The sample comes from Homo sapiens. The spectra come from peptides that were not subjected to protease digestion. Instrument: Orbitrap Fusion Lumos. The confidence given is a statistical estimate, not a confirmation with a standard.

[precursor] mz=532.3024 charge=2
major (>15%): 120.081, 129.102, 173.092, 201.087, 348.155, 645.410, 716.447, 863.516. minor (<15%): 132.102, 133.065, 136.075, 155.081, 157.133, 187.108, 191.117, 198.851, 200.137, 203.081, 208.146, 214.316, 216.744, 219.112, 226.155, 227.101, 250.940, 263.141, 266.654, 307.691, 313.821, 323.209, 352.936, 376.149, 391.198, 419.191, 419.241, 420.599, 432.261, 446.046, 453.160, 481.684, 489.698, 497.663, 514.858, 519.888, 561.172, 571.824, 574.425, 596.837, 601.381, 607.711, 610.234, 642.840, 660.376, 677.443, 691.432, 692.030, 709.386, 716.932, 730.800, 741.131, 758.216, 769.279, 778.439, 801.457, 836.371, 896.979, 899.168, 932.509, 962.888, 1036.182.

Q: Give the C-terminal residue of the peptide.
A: L/I = leucine or isoleucine.

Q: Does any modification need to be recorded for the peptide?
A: None.

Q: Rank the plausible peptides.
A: AEFAILRML (prob. 0.99)

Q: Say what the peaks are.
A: 120.081 imm F; 132.102 y1; 173.092 a2; 191.117 internal FA-CO; 201.087 b2; 219.112 internal FA; 263.141 y2; 323.209 y5^2+; 348.155 b3; 391.198 a4; 419.191 b4; 419.241 y3; 432.261 y7^2+; 645.410 y5; 716.447 y6; 801.457 b7; 863.516 y7

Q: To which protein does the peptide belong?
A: U5 small nuclear ribonucleoprotein 200 kDa helicase (SNRNP200, O75643), residues 1360 to 1368.

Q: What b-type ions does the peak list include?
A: b2, b3, b4 and b7.

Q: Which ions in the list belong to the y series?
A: y1, y2, y3, y5, y6 and y7.

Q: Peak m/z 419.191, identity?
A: m/z 419.191, ion b4, the first 4 residues (AEFA), charge 1+.